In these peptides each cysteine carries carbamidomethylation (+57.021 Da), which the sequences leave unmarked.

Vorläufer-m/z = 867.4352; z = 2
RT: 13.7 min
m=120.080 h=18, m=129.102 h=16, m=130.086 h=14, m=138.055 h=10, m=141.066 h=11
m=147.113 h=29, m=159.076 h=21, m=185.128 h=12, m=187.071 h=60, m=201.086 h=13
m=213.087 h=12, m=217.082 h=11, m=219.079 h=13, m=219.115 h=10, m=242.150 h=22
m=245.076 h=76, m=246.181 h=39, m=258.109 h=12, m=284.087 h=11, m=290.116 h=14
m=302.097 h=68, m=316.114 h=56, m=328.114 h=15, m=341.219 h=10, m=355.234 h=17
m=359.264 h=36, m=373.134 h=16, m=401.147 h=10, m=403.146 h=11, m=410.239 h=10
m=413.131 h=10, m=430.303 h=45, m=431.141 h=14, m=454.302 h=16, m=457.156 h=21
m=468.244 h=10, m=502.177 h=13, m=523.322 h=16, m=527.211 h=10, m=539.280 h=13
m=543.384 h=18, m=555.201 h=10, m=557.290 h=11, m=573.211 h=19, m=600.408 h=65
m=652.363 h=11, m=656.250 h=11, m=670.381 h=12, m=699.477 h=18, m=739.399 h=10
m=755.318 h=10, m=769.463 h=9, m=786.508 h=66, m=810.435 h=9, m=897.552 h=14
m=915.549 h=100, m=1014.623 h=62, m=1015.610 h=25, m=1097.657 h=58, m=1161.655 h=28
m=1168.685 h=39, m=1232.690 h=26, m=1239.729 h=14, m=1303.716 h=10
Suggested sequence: GEDEAAM[Oxidation]VESVGLALVK [confident, 99%]
PTMs: oxidation on M7
Elemental formula: C73H124N18O28S
Calculated monoisotopic mass: 1732.8553 Da
Error: +0.3 ppm
Explained intensity: 80%
Peak identities: [(129.102, "y1-H2O"), (130.086, "y1-NH3"), (147.113, "y1"), (159.076, "a2"), (185.128, "int. LA"), (187.071, "b2"), (201.086, "int. EA"), (217.082, "int. ES"), (219.079, "int. AM[Oxidation]"), (242.150, "int. GLA"), (245.076, "int. ED"), (246.181, "y2"), (284.087, "b3-H2O"), (290.116, "int. AAM[Oxidation]"), (302.097, "b3"), (316.114, "int. DEA"), (341.219, "int. VGLA"), (355.234, "int. GLAL"), (359.264, "y3"), (403.146, "a4"), (413.131, "b4-H2O"), (430.303, "y4"), (431.141, "b4"), (502.177, "b5"), (543.384, "y5"), (555.201, "b6-H2O"), (573.211, "b6"), (600.408, "y6"), (652.363, "y13^2"), (656.250, "b7-CH4SO"), (699.477, "y7"), (755.318, "b8-CH4SO"), (786.508, "y8"), (915.549, "y9"), (1014.623, "y10"), (1097.657, "y11-CH4SO"), (1161.655, "y11"), (1168.685, "y12-CH4SO"), (1232.690, "y12"), (1239.729, "y13-CH4SO"), (1303.716, "y13")]

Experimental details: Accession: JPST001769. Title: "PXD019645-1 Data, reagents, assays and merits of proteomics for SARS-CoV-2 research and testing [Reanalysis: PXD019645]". The protease used was trypsin. Tandem mass spectra were obtained on Orbitrap Fusion Lumos.